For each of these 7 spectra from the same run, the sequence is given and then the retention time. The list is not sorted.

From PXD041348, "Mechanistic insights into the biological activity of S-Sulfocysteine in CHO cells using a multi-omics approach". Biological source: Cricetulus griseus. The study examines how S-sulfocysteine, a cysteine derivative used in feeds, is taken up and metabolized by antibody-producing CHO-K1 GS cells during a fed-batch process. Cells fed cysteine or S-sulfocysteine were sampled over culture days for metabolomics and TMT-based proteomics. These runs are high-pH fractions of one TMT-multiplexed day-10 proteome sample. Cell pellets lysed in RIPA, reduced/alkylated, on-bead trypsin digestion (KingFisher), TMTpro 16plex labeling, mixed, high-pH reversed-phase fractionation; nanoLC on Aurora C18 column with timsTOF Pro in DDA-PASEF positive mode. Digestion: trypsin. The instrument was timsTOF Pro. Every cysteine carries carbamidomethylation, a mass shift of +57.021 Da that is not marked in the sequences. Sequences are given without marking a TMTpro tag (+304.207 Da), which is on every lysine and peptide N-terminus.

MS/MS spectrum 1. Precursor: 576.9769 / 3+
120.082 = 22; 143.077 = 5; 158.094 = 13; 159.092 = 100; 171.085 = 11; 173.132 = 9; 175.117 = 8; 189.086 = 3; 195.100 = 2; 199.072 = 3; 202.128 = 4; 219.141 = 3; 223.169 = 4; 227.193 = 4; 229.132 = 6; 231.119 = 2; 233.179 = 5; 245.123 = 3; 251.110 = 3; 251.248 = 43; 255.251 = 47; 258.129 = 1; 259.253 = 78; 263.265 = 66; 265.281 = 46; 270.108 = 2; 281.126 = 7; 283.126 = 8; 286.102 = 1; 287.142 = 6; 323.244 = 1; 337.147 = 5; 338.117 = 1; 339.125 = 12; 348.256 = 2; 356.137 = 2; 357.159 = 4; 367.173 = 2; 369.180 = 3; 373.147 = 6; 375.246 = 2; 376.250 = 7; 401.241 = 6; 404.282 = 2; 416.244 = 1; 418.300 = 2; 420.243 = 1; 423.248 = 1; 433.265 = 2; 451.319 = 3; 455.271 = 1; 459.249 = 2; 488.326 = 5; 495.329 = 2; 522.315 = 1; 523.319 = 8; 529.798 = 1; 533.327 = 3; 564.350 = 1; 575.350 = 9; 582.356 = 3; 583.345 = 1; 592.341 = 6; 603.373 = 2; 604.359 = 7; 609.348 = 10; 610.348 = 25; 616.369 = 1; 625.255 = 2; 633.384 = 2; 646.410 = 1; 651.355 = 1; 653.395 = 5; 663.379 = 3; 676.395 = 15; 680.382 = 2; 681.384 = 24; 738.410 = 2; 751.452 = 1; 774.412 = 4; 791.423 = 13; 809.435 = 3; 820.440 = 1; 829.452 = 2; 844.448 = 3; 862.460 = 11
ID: AFSAWADTSILSR [0.99]
Fragment matches: 120.082 [immonium F]; 158.094 [y1-NH3]; 159.092 [immonium W]; 175.117 [y1]; 245.123 [y2-NH3]; 348.256 [a1]; 373.147 [internal-WAD]; 376.250 [b1]; 401.241 [internal-SILS]; 495.329 [a2]; 523.319 [b2]; 575.350 [y5]; 582.356 [a3]; 592.341 [b3-H2O]; 610.348 [b3]; 653.395 [a4]; 663.379 [b4-H2O]; 676.395 [y6]; 681.384 [b4]; 791.423 [y7]; 844.448 [y8-H2O]; 862.460 [y8]
Elution time: 136.0 minutes

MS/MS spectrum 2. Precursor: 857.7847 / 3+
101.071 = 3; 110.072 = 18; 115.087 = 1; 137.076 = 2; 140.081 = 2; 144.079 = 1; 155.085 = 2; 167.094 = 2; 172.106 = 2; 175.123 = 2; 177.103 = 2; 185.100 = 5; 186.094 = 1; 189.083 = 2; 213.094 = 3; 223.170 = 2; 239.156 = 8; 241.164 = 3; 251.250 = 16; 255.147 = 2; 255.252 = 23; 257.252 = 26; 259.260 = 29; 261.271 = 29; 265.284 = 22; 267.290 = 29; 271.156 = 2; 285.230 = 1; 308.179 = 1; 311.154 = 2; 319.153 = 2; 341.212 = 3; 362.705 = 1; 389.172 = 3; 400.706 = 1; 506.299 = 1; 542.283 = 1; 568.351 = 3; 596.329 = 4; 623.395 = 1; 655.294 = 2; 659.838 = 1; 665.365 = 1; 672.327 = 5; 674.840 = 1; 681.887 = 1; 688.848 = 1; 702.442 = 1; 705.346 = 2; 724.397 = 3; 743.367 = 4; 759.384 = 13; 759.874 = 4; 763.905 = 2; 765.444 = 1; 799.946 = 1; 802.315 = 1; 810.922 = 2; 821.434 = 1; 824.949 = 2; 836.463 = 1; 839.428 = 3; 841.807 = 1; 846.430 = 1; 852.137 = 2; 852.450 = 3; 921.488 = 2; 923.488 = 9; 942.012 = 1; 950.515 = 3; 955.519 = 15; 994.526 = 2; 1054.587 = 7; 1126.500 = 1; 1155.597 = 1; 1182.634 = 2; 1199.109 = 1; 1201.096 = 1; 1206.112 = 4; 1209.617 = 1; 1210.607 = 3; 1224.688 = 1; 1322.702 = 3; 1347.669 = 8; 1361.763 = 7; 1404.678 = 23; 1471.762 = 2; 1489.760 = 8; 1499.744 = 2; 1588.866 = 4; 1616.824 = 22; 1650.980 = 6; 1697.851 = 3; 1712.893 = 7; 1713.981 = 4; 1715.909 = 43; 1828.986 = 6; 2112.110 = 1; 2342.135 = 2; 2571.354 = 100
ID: SGFQQAASEHGLVVIAPDTSPR [0.99]
Fragment matches: 101.071 [immonium Q]; 110.072 [immonium H]; 255.147 [y2-NH3]; 568.351 [a3]; 596.329 [b3]; 655.294 [y6-NH3]; 672.327 [y6]; 724.397 [b4]; 743.367 [y7]; 759.384 [b12^2]; 824.949 [y16^2]; 839.428 [y8-NH3]; 852.450 [b5]; 923.488 [b6]; 942.012 [b16-NH3^2]; 950.515 [b16^2]; 955.519 [y9]; 994.526 [b7]; 1054.587 [y10]; 1199.109 [b21^2]; 1210.607 [b9]; 1224.688 [y12]; 1347.669 [b10]; 1361.763 [y13]; 1404.678 [b11]; 1499.744 [b12-H2O]; 1616.824 [b13]; 1715.909 [b14]; 1828.986 [b15]; 2112.110 [b18]; 2571.354 [p]
Elution time: 103.3 minutes

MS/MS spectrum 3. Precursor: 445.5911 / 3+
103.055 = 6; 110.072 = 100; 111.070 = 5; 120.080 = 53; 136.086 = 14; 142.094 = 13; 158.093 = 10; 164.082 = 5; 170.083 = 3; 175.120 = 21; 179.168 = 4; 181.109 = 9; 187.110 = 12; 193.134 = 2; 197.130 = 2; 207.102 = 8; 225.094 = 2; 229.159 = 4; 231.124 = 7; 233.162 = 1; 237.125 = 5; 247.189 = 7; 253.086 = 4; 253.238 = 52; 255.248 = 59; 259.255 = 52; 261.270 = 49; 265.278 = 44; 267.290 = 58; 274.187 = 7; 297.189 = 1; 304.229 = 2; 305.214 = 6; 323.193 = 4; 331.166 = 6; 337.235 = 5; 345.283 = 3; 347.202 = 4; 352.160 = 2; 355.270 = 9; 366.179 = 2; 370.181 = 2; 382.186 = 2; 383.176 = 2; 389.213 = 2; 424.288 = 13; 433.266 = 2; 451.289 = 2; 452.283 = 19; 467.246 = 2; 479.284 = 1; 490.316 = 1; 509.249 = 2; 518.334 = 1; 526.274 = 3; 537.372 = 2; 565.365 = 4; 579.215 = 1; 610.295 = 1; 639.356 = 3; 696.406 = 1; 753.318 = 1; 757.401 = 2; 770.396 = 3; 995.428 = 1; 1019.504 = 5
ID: FIMLHDVR [0.99]
Fragment matches: 110.072 [immonium H]; 120.080 [immonium F]; 158.093 [y1-NH3]; 175.120 [y1]; 274.187 [y2]; 305.214 [cleaved tag]; 352.160 [internal-HDV]; 366.179 [internal-LHD]; 389.213 [y3]; 424.288 [a1]; 452.283 [b1]; 509.249 [y4-NH3]; 526.274 [y4]; 537.372 [a2]; 565.365 [b2]; 639.356 [y5]; 696.406 [b3]; 770.396 [y6]
Elution time: 96.4 minutes

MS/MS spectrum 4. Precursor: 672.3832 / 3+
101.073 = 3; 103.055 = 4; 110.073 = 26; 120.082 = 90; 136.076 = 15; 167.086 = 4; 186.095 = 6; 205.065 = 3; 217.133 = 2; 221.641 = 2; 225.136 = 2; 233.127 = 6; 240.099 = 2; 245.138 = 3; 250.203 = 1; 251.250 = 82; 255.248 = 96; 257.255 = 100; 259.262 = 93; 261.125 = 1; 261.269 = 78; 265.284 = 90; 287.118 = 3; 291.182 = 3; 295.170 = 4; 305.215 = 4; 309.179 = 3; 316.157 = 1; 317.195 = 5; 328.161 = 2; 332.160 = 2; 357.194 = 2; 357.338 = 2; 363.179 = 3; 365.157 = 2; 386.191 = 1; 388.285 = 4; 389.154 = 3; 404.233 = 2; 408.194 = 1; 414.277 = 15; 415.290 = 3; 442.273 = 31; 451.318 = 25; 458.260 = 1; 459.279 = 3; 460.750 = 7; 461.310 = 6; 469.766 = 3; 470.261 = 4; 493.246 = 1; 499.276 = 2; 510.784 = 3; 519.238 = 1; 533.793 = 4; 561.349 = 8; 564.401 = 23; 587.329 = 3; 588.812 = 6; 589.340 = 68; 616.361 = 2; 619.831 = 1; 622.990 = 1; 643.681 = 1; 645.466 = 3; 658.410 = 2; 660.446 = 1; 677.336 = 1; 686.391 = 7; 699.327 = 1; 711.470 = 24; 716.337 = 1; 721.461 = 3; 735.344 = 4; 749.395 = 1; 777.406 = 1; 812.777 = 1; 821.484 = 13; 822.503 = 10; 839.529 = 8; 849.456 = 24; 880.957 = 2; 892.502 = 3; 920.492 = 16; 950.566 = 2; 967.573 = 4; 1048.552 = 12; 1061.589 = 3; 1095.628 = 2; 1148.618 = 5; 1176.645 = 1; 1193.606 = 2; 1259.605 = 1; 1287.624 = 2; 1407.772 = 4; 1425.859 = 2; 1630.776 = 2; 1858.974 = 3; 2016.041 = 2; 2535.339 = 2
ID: HFPYAQQQFLK [0.99]
Fragment matches: 110.073 [immonium H]; 120.082 [immonium F]; 136.076 [immonium Y]; 221.641 [b1^2]; 295.170 [b2^2]; 305.215 [cleaved tag]; 328.161 [internal-AQQ]; 332.160 [internal-PYA]; 414.277 [a1]; 442.273 [b1]; 451.318 [y1]; 460.750 [b5^2]; 561.349 [a2]; 564.401 [y2]; 588.812 [b7^2]; 589.340 [b2]; 686.391 [b3]; 711.470 [y3]; 716.337 [internal-PYAQQQ]; 822.503 [y4-NH3]; 839.529 [y4]; 849.456 [b4]; 892.502 [a5]; 920.492 [b5]; 950.566 [y5-NH3]; 1048.552 [b6]
Elution time: 99.8 minutes

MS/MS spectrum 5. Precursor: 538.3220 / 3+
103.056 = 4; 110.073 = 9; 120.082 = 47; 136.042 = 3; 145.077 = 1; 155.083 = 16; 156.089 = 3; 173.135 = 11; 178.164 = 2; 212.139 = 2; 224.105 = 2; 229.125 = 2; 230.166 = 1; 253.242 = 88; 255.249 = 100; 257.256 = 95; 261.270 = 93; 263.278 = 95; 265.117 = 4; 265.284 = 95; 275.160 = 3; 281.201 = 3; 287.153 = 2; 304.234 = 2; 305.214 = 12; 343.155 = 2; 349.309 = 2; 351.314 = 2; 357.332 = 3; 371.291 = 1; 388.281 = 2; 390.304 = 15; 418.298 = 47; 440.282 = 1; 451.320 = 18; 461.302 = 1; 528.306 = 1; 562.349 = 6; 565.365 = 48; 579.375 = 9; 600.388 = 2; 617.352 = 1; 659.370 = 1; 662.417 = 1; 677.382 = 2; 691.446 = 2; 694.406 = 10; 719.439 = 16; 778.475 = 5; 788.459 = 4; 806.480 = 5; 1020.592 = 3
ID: LFPGSLDQK [0.99]
Fragment matches: 120.082 [immonium F]; 305.214 [cleaved tag]; 390.304 [a1]; 418.298 [b1]; 451.320 [y1]; 562.349 [y2-NH3]; 565.365 [b2]; 579.375 [y2]; 662.417 [b3]; 677.382 [y3-NH3]; 691.446 [a4]; 694.406 [y3]; 719.439 [b4]; 778.475 [a5]; 788.459 [b5-H2O]; 806.480 [b5]
Elution time: 115.0 minutes

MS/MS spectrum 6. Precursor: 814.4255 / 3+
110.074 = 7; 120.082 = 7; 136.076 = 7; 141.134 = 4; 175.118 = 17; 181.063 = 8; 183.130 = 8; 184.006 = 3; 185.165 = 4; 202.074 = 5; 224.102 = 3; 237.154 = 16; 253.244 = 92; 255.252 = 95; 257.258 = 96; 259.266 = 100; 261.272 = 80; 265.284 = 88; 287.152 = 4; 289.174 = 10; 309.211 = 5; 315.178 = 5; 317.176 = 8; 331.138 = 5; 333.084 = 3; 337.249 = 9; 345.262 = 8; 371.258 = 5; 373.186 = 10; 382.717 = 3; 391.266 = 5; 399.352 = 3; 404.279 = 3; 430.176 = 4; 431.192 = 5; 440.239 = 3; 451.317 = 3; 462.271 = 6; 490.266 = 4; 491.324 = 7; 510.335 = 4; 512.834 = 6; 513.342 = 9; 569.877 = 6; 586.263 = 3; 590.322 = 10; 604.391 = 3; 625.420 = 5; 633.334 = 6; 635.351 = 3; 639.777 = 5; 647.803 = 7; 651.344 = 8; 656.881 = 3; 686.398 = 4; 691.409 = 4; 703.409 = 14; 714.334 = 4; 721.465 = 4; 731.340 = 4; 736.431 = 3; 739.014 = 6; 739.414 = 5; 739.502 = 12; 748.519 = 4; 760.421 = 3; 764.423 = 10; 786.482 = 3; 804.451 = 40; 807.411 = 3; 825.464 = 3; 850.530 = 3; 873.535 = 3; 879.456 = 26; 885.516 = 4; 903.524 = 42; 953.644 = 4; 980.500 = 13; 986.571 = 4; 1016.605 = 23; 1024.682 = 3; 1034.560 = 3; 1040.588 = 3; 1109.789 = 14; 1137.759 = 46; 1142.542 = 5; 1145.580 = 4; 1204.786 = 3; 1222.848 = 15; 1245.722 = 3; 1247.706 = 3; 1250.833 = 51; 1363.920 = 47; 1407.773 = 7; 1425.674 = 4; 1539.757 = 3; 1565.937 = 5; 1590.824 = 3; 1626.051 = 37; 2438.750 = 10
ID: VSCLDTCGDLLVTLQSLSR [0.99]
Fragment matches: 175.118 [y1]; 287.152 [y5-NH3^2]; 404.279 [b1]; 462.271 [y4]; 590.322 [y5]; 633.334 [b3-H2O]; 651.344 [b3]; 703.409 [y6]; 736.431 [a4]; 764.423 [b4]; 804.451 [y7]; 879.456 [b5]; 885.516 [y8-H2O]; 903.524 [y8]; 980.500 [b6]; 1016.605 [y9]; 1425.674 [b10]
Elution time: 166.0 minutes

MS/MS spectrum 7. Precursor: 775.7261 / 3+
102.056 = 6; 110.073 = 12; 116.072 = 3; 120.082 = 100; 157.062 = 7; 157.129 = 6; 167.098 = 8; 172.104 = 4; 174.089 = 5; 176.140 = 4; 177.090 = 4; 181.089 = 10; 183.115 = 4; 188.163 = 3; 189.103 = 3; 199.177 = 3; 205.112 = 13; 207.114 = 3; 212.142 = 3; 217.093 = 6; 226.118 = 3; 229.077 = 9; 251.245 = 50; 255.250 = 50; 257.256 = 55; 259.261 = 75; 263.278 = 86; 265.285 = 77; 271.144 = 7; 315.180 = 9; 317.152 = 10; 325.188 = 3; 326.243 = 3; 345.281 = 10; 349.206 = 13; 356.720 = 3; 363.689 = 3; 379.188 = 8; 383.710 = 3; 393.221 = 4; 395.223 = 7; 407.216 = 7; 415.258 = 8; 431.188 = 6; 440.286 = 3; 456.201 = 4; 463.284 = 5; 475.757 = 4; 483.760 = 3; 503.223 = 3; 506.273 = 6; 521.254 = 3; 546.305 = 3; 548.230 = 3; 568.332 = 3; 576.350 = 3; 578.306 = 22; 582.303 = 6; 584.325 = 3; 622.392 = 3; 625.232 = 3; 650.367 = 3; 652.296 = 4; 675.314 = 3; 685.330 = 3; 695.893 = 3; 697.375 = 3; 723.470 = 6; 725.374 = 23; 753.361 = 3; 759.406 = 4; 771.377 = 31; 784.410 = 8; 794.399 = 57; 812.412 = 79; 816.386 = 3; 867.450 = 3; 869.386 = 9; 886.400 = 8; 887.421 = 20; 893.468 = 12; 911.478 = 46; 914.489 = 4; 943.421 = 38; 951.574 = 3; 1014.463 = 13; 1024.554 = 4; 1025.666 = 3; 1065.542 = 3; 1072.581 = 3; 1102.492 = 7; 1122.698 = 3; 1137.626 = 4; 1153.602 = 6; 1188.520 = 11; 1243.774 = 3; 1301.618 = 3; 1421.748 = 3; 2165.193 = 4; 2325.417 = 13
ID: GTDFSVLLSSAGDSFSQFR [0.99]
Fragment matches: 120.082 [immonium F]; 326.243 [internal-VLL]; 463.284 [b2]; 578.306 [b3]; 697.375 [a4]; 725.374 [b4]; 753.361 [y6-H2O]; 771.377 [y6]; 784.410 [a5]; 794.399 [b5-H2O]; 812.412 [b5]; 869.386 [y7-NH3]; 886.400 [y7]; 893.468 [b6-H2O]; 911.478 [b6]; 943.421 [y8]; 1014.463 [y9]; 1024.554 [b7]; 1137.626 [b8]; 1188.520 [y11]; 1301.618 [y12]; 1421.748 [b12-H2O]
Elution time: 163.5 minutes